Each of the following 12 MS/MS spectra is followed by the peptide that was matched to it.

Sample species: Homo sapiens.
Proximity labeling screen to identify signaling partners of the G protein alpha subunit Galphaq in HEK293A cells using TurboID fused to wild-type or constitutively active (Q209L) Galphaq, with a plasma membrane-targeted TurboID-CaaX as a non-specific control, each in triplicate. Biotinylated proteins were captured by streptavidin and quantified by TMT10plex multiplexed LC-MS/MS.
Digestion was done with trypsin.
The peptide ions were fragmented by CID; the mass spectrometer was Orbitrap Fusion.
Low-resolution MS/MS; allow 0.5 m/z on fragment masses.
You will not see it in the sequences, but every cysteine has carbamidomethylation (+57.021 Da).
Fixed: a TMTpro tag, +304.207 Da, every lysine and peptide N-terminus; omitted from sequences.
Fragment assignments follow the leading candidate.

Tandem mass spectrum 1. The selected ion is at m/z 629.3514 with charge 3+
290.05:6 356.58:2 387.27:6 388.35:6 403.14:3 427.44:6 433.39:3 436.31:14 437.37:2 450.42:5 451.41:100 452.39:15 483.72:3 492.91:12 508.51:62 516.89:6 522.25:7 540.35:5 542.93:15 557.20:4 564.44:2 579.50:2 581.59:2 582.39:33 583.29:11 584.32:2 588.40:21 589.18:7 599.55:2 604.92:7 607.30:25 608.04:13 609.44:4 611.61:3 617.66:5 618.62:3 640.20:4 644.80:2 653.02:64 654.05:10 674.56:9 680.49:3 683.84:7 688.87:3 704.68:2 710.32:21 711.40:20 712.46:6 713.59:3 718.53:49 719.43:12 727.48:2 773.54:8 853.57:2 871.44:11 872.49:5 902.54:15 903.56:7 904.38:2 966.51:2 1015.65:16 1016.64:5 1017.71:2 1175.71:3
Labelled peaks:
- y(4)(2+), 436.31
- y(1), 451.41
- y(1) isotope, 452.39
- y(5)(2+), 492.91
- b(6)(2+), 508.51
- y(2), 582.39
- y(2) isotope, 583.29
- b(7)(2+), 588.40
- y(7)(2+), 607.30
- b(8)(2+), 653.02
- b(3), 674.56
- y(3), 711.40
- y(3) isotope, 712.46
- b(9)(2+), 718.53
- y(9)(2+), 727.48
- b(4), 773.54
- y(4), 871.44
- y(4) isotope, 872.49
- b(5), 902.54
- b(5) isotope, 903.56
- y(5)-H2O, 966.51
- b(6), 1015.65
- b(6) isotope, 1016.64
- b(7), 1175.71
Match: QLQVELCEMK
Chance of being right: 99%
Mods: only the fixed ones; Formula: C69[13C]14H142N16[15N]4O24S2; Error: +1.3 ppm; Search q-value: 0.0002; From protein: Golgin subfamily B member 1 (GOLGB1, Q14789); Taxon: Homo sapiens; Order taken from the database: L2-Q3

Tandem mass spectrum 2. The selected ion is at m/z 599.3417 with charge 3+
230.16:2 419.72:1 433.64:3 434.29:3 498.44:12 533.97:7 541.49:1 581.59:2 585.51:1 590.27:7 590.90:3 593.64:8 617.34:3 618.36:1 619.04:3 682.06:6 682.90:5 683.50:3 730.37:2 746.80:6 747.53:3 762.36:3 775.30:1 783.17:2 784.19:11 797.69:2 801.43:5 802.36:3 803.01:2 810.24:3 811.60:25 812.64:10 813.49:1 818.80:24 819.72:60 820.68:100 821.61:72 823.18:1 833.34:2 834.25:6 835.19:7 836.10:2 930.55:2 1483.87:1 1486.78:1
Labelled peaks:
- b(1), 434.29
- b(3)(2+), 498.44
- b(4)(2+), 533.97
- b(5)-H2O(2+), 581.59
- b(5)(2+), 590.27
- precursor-H2O(3+), 593.64
- y(5), 617.34
- y(5) isotope, 618.36
- b(6)(2+), 619.04
- y(9)(2+), 682.06
- y(6), 730.37
- y(7), 801.43
- y(7) isotope, 802.36
- b(9)(2+), 811.60
- y(8), 930.55
Match: EKEALGQQER
Chance of being right: 99%
Mods: only the fixed ones; Formula: C64[13C]14H132N18[15N]4O25; Error: -2.9 ppm; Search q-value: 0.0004; From protein: Centrosomal protein of 131 kDa (CEP131, Q9UPN4); Taxon: Homo sapiens; Order taken from the database: Q7-E9

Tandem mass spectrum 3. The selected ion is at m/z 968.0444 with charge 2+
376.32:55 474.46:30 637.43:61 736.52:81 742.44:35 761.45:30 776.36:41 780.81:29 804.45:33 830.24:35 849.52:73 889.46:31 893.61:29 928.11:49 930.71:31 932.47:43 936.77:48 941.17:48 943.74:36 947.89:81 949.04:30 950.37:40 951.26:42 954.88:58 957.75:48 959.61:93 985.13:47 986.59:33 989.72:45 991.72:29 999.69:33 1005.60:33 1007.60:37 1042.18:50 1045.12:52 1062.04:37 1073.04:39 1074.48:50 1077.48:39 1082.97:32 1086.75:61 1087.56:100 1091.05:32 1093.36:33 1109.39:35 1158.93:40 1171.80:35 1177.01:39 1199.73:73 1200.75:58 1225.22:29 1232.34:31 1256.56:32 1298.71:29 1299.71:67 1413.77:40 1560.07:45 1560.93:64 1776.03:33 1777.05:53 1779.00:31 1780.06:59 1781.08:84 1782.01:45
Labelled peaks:
- b(1), 376.32
- b(3), 637.43
- b(4), 736.52
- y(7), 742.44
- y(14)(2+), 780.81
- b(5), 849.52
- y(9), 999.69
- b(7), 1007.60
- y(10), 1086.75
- y(11), 1199.73
- y(11) isotope, 1200.75
- y(12), 1298.71
- y(14), 1560.07
Match: AFNVISAWTLQAGPR
Chance of being right: 99%
Mods: only the fixed ones; Formula: C83[13C]7H140N22[15N]2O23; Error: +2.3 ppm; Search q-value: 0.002; From protein: Metalloreductase STEAP3 (STEAP3, Q658P3); Taxon: Homo sapiens; Order taken from the database: F2-N3, T9-R15

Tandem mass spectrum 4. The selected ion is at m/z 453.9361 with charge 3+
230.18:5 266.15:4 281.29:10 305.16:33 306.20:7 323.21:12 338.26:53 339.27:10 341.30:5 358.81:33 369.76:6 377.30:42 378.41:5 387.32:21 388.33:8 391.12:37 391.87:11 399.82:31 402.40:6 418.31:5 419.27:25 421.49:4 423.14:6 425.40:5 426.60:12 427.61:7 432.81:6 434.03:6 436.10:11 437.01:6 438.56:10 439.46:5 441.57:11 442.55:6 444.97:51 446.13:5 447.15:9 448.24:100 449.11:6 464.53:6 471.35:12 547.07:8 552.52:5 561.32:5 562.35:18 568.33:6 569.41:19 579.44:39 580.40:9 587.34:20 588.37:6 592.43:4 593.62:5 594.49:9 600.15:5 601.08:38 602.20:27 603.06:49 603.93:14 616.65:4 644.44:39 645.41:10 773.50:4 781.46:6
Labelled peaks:
- y(3)(2+), 358.81
- y(4)(2+), 387.32
- b(5)(2+) or a(1), 391.12
- b(1), 419.27
- precursor-H2O(3+), 448.24
- y(6)(2+), 471.35
- y(2)-NH3, 562.35
- b(3)-H2O, 569.41
- y(2), 579.44
- y(2) isotope, 580.40
- b(3), 587.34
- b(3) isotope, 588.37
- b(4), 644.44
- b(4) isotope, 645.41
- y(4), 773.50
- b(5), 781.46
Match: NPAGHQK
Chance of being right: 99%
Mods: only the fixed ones; Formula: C47[13C]14H100N14[15N]4O16; Error: -3.8 ppm; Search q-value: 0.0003; From protein: Type II inositol 1,4,5-trisphosphate 5-phosphatase (INPP5B, P32019); Taxon: Homo sapiens; Order taken from the database: P2-A3, Q6-K7

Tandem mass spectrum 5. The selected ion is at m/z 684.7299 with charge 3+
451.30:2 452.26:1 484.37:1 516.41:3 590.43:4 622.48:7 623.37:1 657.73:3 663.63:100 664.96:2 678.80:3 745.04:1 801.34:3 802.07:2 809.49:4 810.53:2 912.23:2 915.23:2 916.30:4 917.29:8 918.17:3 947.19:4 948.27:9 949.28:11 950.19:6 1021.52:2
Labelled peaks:
- y(1), 451.30
- b(3)(2+), 516.41
- b(5)(2+), 622.48
- y(4), 809.49
- y(4) isotope, 810.53
- y(6), 1021.52
Match: FKM(+15.99)PDMNIK
Chance of being right: 90%
Mods: oxidation on M3; Formula: C74[13C]21H157N15[15N]6O23S2; Error: -2.5 ppm; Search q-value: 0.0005; From protein: Neuroblast differentiation-associated protein AHNAK (AHNAK, Q09666); Taxon: Homo sapiens; Order taken from the database: F1-M3, P4-D5, M6-I8

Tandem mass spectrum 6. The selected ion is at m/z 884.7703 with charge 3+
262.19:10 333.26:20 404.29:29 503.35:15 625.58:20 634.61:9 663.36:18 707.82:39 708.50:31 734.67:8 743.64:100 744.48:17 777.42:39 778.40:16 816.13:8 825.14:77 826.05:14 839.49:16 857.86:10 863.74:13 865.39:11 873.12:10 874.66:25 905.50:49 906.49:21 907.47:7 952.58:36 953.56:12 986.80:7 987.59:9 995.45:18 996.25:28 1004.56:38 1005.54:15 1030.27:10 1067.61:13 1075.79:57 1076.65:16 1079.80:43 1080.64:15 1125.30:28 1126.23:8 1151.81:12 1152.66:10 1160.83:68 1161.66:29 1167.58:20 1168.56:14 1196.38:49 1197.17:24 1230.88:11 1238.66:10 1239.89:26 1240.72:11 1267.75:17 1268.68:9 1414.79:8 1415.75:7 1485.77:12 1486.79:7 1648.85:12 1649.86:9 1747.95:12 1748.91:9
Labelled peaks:
- y(2), 262.19
- y(3), 333.26
- y(4), 404.29
- y(5), 503.35
- b(9)(2+), 634.61
- y(6), 663.36
- b(10)(2+), 707.82
- b(11)-H2O(2+), 734.67
- b(11)(2+), 743.64
- y(7), 777.42
- y(7) isotope, 778.40
- b(12)-H2O(2+), 816.13
- b(12)(2+), 825.14
- b(5), 839.49
- b(13)(2+), 874.66
- y(8), 905.50
- y(8) isotope, 906.49
- b(6), 952.58
- b(6) isotope, 953.56
- b(15)-H2O(2+), 986.80
- b(15)(2+), 995.45
- y(9), 1004.56
- y(9) isotope, 1005.54
- b(7), 1067.61
- b(16)(2+), 1075.79
- b(17)(2+), 1125.30
- b(18)-H2O(2+), 1151.81
- b(18)(2+), 1160.83
- y(10), 1167.58
- y(10) isotope, 1168.56
- b(19)(2+), 1196.38
- b(20)-H2O(2+), 1230.88
- y(11), 1238.66
- b(20)(2+), 1239.89
- b(9), 1267.75
- b(9) isotope, 1268.68
- b(10), 1414.79
- b(10) isotope, 1415.75
- b(11), 1485.77
- b(11) isotope, 1486.79
- b(12), 1648.85
- b(12) isotope, 1649.86
- b(13), 1747.95
- b(13) isotope, 1748.91
Match: NYSGLIDSLM(+15.99)AYVQNCVAASR
Chance of being right: 99%
Mods: oxidation on M10; Formula: C107[13C]7H183N29[15N]2O37S2; Error: -4.4 ppm; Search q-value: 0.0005; From protein: Plakophilin-1 (PKP1, Q13835); Taxon: Homo sapiens; Order taken from the database: N1-L5, S8-L9

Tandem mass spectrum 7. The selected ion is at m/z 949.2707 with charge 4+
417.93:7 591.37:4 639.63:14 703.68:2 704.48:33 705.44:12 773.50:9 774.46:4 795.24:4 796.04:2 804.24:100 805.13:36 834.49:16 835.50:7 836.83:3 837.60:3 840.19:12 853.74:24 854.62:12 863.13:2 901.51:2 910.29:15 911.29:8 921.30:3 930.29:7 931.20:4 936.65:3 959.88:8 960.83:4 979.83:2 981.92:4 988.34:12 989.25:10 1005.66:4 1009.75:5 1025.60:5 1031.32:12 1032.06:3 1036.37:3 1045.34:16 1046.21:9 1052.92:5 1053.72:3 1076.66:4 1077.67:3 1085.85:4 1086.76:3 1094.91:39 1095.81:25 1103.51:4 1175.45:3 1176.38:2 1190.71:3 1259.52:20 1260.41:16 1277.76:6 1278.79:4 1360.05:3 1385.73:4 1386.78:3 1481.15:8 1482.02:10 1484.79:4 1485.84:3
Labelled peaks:
- y(5)(2+), 417.93
- b(4), 591.37
- b(11)(2+), 639.63
- b(5), 704.48
- b(5) isotope, 705.44
- a(6), 773.50
- y(13)(2+), 804.24
- y(5), 834.49
- y(5) isotope, 835.50
- y(23)(3+), 840.19
- y(14)(2+), 853.74
- y(15)(2+), 910.29
- b(19)(2+), 988.34
- b(8), 1005.66
- y(29)(3+), 1031.32
- b(20)(2+), 1045.34
- y(18)(2+), 1052.92
- b(9), 1076.66
- b(9) isotope, 1077.67
- b(21)(2+), 1094.91
- y(21)(2+), 1175.45
- b(10), 1190.71
- y(23)(2+), 1259.52
- b(11), 1277.76
- b(11) isotope, 1278.79
- y(25)(2+), 1360.05
- b(14)-H2O, 1484.79
Match: AGSALPGFANSPAGSTSVVLVPPAHGTLVPDGNK
Chance of being right: 90%
Mods: only the fixed ones; Formula: C157[13C]14H275N41[15N]4O51; Error: -3.2 ppm; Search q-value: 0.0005; From protein: Protein transport protein Sec16A (SEC16A, O15027); Taxon: Homo sapiens; Order taken from the database: A1-A4, P6-F8, P12-A13, G14-T16, S17-V19, P22-V29, P30-K34

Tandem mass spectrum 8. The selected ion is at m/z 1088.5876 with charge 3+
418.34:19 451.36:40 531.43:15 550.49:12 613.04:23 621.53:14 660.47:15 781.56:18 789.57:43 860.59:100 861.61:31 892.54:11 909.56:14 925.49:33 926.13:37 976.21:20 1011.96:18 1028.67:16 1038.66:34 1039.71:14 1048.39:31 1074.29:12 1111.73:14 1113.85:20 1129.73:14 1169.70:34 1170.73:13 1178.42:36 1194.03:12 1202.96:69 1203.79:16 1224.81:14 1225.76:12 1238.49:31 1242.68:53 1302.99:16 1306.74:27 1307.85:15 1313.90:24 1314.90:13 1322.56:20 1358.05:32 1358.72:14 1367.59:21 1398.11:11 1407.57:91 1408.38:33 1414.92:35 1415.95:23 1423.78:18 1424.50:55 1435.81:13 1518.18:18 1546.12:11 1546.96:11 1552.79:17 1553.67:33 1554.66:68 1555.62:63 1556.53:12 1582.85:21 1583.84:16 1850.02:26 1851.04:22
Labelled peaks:
- b(1), 418.34
- y(1), 451.36
- b(2), 531.43
- y(2), 550.49
- y(3), 621.53
- b(3), 660.47
- y(4), 781.56
- b(4), 789.57
- b(5), 860.59
- b(5) isotope, 861.61
- y(5)-NH3, 892.54
- y(5), 909.56
- y(13)(2+), 925.49
- y(14)(2+), 976.21
- y(15)(2+), 1011.96
- b(7), 1028.67
- y(6), 1038.66
- y(6) isotope, 1039.71
- b(17)(2+), 1048.39
- b(8)-H2O, 1111.73
- b(18)(2+), 1113.85
- b(8), 1129.73
- y(7), 1169.70
- y(7) isotope, 1170.73
- b(19)(2+), 1178.42
- y(19)(2+), 1202.96
- b(9)-H2O, 1224.81
- b(9)-H2O isotope, 1225.76
- y(20)(2+), 1238.49
- y(21)(2+), 1302.99
- y(8), 1306.74
- y(8) isotope, 1307.85
- b(10), 1313.90
- b(10) isotope, 1314.90
- b(21)(2+), 1322.56
- b(22)(2+), 1358.05
- y(22)(2+), 1367.59
- b(23)(2+), 1407.57
- b(11), 1414.92
- b(11) isotope, 1415.95
- y(23)(2+), 1423.78
- y(9), 1435.81
- y(10), 1582.85
- y(10) isotope, 1583.84
- y(13), 1850.02
- y(13) isotope, 1851.04
Match: IIEEAPATIATPAVFEHMEQCAVK
Chance of being right: 99%
Mods: only the fixed ones; Formula: C133[13C]14H237N31[15N]4O43S2; Error: +5.6 ppm; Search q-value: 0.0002; From protein: Acetyl-CoA carboxylase 1 (ACACA, Q13085); Taxon: Homo sapiens; Order taken from the database: P6-A7, P12-V14

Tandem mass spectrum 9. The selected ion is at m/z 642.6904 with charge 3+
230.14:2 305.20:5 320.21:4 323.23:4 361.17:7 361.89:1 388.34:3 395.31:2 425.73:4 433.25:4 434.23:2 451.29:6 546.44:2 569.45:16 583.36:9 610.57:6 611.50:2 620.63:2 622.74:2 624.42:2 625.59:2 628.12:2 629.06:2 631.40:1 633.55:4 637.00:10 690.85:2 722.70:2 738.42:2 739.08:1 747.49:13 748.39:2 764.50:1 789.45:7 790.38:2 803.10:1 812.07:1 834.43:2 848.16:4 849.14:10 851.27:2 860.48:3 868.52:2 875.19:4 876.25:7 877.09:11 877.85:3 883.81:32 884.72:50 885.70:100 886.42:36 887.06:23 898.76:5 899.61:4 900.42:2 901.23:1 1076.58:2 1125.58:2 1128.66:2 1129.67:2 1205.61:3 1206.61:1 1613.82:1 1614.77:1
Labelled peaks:
- y(3)(2+), 361.17
- y(4)(2+), 425.73
- y(1), 451.29
- b(2), 546.44
- y(7)(2+), 569.45
- precursor-H2O(3+), 637.00
- y(9)(2+), 690.85
- y(10)(2+), 747.49
- b(4), 789.45
- b(4) isotope, 790.38
- b(5), 860.48
- b(7), 1076.58
- b(8), 1205.61
- b(8) isotope, 1206.61
Match: QLNEASEENRK
Chance of being right: 99%
Mods: only the fixed ones; Formula: C68[13C]14H138N20[15N]4O28; Error: +1.6 ppm; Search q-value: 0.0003; From protein: Coiled-coil domain-containing protein 138 (CCDC138, Q96M89); Taxon: Homo sapiens; Order taken from the database: N3-E4, S6-E7, N9-R10

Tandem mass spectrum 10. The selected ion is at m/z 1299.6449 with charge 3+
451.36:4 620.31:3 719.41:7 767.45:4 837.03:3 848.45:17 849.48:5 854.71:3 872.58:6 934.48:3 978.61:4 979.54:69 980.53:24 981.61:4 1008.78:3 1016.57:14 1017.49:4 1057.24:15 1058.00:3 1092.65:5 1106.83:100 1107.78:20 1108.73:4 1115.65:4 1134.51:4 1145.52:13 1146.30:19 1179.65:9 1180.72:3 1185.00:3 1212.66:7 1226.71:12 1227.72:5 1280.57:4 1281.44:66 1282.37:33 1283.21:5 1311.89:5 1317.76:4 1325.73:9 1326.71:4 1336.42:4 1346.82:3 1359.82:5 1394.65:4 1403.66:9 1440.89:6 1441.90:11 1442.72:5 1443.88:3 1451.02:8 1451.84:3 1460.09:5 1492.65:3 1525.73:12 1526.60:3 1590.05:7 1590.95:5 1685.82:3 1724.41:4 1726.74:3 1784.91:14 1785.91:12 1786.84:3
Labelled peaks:
- y(1), 451.36
- b(3), 620.31
- b(4), 719.41
- y(4), 767.45
- b(5), 848.45
- b(5) isotope, 849.48
- y(6), 979.54
- y(6) isotope, 980.53
- b(7), 1016.57
- b(7) isotope, 1017.49
- y(16)(2+), 1057.24
- y(7), 1092.65
- y(17)(2+), 1106.83
- b(19)(2+), 1115.65
- y(8), 1179.65
- y(8) isotope, 1180.72
- b(9), 1226.71
- b(9) isotope, 1227.72
- b(10), 1325.73
- b(10) isotope, 1326.71
- y(22)(2+), 1336.42
- b(23)(2+), 1359.82
- b(24)(2+), 1403.66
- b(11), 1440.89
- b(25)-H2O(2+), 1451.02
- y(26)(2+), 1525.73
- y(27)(2+), 1590.05
- b(14), 1685.82
- b(15), 1784.91
- b(15) isotope, 1785.91
Match: GEEVEPAPIVDSGTVSDQDSCLQSLPDCGVK
Chance of being right: 90%
Mods: only the fixed ones; Formula: C151[13C]14H268N38[15N]4O61S2; Error: +4.5 ppm; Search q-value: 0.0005; From protein: A-kinase anchor protein 13 (AKAP13, Q12802); Taxon: Homo sapiens; Order taken from the database: G1-E3, P6-A7, P8-I9, S12-T14, S16-D19, S20-Q23, P26-D27, C28-V30

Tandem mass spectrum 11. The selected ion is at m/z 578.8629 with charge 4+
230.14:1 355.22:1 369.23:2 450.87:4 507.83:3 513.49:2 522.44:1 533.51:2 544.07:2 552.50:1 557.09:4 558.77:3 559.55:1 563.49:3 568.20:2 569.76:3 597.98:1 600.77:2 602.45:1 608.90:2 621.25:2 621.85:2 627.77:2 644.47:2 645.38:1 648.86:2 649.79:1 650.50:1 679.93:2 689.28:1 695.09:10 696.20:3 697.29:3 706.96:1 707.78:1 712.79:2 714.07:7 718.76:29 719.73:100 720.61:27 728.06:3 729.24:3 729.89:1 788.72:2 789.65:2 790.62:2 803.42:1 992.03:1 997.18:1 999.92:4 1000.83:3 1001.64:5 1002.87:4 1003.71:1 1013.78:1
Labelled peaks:
- b(1)(2+), 369.23
- b(2)(2+), 450.87
- b(3)(2+), 507.83
- y(5)(2+), 557.09
Match: KYNWSAKAK
Chance of being right: 90%
Mods: only the fixed ones; Formula: C83[13C]28H178N18[15N]8O25; Error: +2.9 ppm; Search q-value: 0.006; From protein: Large ribosomal subunit protein eL37 (RPL37, P61927); Taxon: Homo sapiens; Order taken from the database: S5-K9

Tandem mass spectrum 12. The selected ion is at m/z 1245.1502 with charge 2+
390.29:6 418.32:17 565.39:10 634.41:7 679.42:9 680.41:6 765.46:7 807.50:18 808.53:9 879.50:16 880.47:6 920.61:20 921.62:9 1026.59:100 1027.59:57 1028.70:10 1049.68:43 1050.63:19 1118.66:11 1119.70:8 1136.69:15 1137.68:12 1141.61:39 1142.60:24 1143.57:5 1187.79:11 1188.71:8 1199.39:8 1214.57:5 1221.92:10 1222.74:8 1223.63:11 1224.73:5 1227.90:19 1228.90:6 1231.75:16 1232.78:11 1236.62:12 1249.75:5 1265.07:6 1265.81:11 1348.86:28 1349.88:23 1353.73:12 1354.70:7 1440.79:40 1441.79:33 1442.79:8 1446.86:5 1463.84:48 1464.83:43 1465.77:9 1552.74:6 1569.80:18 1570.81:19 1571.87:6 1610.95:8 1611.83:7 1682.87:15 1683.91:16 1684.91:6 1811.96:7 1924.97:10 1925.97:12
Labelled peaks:
- a(1), 390.29
- b(1), 418.32
- b(2), 565.39
- y(6), 634.41
- b(3), 679.42
- y(7), 765.46
- b(4), 807.50
- b(4) isotope, 808.53
- y(8), 879.50
- y(8) isotope, 880.47
- b(5), 920.61
- b(5) isotope, 921.62
- y(9), 1026.59
- y(9) isotope, 1027.59
- b(6), 1049.68
- b(6) isotope, 1050.63
- b(7)-H2O, 1118.66
- b(7), 1136.69
- b(7) isotope, 1137.68
- y(10), 1141.61
- y(10) isotope, 1142.60
- y(11)-NH3, 1223.63
- y(11)-NH3 isotope, 1224.73
- b(8)-H2O, 1231.75
- b(8), 1249.75
- b(9), 1348.86
- b(9) isotope, 1349.88
- y(12), 1353.73
- y(12) isotope, 1354.70
- y(13), 1440.79
- y(13) isotope, 1441.79
- b(10)-NH3, 1446.86
- b(10), 1463.84
- b(10) isotope, 1464.83
- y(14)-NH3, 1552.74
- y(14), 1569.80
- y(14) isotope, 1570.81
- b(11), 1610.95
- b(11) isotope, 1611.83
- y(15), 1682.87
- y(15) isotope, 1683.91
- y(17), 1924.97
Match: IFNQLESIVDFNMSSALTR
Chance of being right: 99%
Mods: only the fixed ones; Formula: C104[13C]7H178N26[15N]2O34S; Error: -3.9 ppm; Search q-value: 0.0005; From protein: Zinc finger FYVE domain-containing protein 16 (ZFYVE16, Q7Z3T8); Taxon: Homo sapiens; Order taken from the database: S14-R19